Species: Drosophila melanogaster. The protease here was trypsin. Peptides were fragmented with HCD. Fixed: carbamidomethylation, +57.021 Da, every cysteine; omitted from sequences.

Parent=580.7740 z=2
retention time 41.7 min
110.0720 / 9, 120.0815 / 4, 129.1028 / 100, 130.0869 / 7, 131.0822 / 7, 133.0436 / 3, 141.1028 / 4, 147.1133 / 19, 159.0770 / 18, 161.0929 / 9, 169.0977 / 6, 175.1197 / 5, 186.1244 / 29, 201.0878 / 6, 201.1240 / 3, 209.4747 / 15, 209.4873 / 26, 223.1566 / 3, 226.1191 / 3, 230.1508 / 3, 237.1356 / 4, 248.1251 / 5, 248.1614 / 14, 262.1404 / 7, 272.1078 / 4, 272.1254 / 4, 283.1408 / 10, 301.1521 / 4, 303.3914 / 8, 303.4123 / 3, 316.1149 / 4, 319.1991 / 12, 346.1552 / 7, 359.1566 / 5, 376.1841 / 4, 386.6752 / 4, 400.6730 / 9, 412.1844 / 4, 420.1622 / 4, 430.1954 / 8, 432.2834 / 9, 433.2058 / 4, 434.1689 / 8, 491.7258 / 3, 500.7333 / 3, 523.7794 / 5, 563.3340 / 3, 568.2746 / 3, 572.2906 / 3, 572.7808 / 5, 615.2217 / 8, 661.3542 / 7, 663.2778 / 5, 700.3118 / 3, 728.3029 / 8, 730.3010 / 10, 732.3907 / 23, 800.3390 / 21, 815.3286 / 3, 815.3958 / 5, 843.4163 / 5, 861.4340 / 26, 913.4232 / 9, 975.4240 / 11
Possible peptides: {"GKCTTDHISAA": "secure, 99%"}
Molecular formula: C46H77N15O18S
Bond coverage: 6 of 10
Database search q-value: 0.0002
Precursor neutral mass: 1159.533 Da
Termini: one end was not made by the enzyme
Order taken from the database: G1-K2, T4-D6
Identified fragments: 110.0720 -> H immonium | 133.0436 -> C(cam) immonium | 161.0929 -> y2+ | 169.0977 -> b2-NH3+ | 186.1244 -> b2+ | 248.1251 -> y3+ | 346.1552 -> b3+ | 400.6730 -> b7++ | 491.7258 -> b9-H2O++ | 500.7333 -> b9++ | 663.2778 -> b6+ | 800.3390 -> b7+ | 815.3958 -> y8+ | 913.4232 -> b8+ | 975.4240 -> y9+